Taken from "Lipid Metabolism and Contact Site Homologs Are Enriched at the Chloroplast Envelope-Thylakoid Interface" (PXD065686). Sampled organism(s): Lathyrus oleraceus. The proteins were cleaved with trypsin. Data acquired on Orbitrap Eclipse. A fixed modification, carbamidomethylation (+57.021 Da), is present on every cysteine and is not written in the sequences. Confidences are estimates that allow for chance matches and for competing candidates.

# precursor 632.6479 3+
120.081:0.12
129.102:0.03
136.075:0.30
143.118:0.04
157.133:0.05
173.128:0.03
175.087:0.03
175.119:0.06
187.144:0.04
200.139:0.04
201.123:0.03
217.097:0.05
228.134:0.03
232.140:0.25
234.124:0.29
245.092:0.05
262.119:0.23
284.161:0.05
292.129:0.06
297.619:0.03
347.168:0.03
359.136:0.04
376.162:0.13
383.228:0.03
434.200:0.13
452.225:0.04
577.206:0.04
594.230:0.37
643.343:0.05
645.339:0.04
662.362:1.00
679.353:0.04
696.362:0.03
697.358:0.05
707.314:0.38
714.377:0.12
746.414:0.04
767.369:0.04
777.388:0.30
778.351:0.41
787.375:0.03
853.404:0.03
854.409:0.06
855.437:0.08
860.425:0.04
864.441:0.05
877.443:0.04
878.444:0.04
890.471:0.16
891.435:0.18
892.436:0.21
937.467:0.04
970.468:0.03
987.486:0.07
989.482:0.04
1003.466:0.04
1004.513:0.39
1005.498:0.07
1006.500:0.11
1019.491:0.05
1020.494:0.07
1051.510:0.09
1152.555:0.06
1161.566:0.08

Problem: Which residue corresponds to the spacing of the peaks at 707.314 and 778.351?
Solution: The two peaks differ by 71.037; this matches alanine (A), residue mass 71.037.

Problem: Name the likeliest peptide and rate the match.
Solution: LSTVQNAYQIALCSDGR
Conf.: 99%
Other candidates: none

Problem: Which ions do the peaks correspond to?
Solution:
136.075,Imm-Y
173.128,a2
175.119,y1
201.123,b2
232.140,y2
284.161,b3-H2O
297.619,y5(2+)
347.168,y3
383.228,b4-H2O
434.200,y4
577.206,y5-NH3
594.230,y5
643.343,b6
696.362,b7-H2O
697.358,b7-NH3
707.314,y6
714.377,b7
778.351,y7
877.443,b8
878.444,b8 isotope
891.435,y8
987.486,b9-H2O
1005.498,b9
1019.491,y9

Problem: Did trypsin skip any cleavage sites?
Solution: No, none.